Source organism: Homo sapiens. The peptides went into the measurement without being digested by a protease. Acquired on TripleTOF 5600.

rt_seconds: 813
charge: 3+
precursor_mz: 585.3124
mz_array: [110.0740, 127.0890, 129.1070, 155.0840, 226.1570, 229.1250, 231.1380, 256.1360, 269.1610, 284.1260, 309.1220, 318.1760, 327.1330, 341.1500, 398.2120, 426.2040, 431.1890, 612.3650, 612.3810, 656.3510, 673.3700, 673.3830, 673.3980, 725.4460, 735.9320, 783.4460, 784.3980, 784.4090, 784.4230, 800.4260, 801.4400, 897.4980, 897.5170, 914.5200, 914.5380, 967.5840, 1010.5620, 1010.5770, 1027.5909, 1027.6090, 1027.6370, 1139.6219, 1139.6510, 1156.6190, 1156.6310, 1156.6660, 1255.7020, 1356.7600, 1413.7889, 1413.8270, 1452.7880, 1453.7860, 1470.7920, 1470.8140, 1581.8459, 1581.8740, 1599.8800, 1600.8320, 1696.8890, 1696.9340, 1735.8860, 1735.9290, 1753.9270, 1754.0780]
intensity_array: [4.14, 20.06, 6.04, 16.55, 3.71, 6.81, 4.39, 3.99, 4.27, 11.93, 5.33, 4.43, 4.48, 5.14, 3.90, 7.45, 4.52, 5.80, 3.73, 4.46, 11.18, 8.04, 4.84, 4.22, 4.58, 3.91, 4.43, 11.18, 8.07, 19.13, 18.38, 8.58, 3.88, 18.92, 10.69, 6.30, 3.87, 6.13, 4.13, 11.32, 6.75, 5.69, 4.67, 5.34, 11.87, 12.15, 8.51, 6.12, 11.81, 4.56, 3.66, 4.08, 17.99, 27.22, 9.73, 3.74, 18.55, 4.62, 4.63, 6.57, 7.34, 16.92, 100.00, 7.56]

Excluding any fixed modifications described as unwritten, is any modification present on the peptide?
No modifications to list.

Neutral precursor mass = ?
It is 1752.915 Da, since (m/z − 1.00728) × 3 gives that value.

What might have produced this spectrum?
GPEGGTVELIQGRAAKGN (secure, 99%)

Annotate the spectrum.
mz,ion
1753.9270,parent
127.0890,a2
800.4260,y16++
914.5200,y9
801.4400,y8
1470.7920,y15
155.0840,b2
284.1260,b3
1156.6310,y11
1413.7889,y14
1027.6090,y10
673.3700,y7
784.4090,y8-NH3
1581.8459,y16-H2O
897.4980,y9-NH3
1255.7020,y12
1010.5770,y10-NH3
1356.7600,y13
1139.6219,y11-NH3
341.1500,b4
1696.8890,y17
656.3510,y7-NH3
318.1760,y3
1453.7860,y15-NH3
1452.7880,y15-H2O

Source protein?
Endoglin (ENG, P17813), residues 498 to 515.